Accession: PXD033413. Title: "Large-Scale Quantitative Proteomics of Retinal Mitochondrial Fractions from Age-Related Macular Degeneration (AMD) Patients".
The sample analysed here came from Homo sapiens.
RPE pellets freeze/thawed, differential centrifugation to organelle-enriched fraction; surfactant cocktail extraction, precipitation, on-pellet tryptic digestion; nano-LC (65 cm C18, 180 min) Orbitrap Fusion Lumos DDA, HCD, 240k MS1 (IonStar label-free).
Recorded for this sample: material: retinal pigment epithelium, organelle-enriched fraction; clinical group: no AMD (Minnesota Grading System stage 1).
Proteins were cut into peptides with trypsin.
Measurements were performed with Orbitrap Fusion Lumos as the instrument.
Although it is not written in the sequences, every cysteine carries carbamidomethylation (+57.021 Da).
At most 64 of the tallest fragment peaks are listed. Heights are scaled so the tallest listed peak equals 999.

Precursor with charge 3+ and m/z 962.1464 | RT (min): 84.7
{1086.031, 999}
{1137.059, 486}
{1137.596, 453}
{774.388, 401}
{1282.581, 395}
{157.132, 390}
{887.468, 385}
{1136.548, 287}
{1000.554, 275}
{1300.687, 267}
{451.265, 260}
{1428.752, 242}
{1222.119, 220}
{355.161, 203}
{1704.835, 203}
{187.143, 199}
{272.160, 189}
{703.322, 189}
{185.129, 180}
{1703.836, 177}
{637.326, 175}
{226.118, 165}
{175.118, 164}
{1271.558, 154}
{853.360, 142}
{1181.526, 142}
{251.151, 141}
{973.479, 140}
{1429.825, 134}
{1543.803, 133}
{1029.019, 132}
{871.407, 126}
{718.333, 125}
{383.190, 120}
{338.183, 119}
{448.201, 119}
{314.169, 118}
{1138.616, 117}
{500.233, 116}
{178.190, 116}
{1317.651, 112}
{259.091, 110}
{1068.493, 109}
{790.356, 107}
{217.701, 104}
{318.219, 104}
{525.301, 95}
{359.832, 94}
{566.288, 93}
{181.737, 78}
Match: ALEEGLTPQEICDKYHIIHADIYR
Confidence in the match: high, 99%
Runners-up: -
Molecular formula: C128H198N34O40S
Bonds covered: 19 of 23
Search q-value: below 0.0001
Source protein: Methionine--tRNA ligase, cytoplasmic (MARS1, P56192)
Measured neutral mass: 2883.417 Da
Residues the ladder does not order: A1-L2, E4-G5, P8-Q9, E10-I11
Ions assigned: a2 157.132 | y1 175.118 | b2 185.129 | int. PQ 226.118 | int. HI 251.151 | int. EE 259.091 | int. GLT 272.160 | b3 314.169 | y2 338.183 | int. PQE 355.161 | y3 451.265 | b5 500.233 | y4 566.288 | y5 637.326 | y6 774.388 | y7 887.468 | y15²⁺ 973.479 | y8 1000.554 | y16-NH3²⁺ 1029.019 | y17²⁺ 1086.031 | y18²⁺ 1136.548 | y18²⁺+i 1137.059 | y9 1137.596 | y10 1300.687 | y11 1428.752 | y12 1543.803 | y13 1703.836 | y13+i 1704.835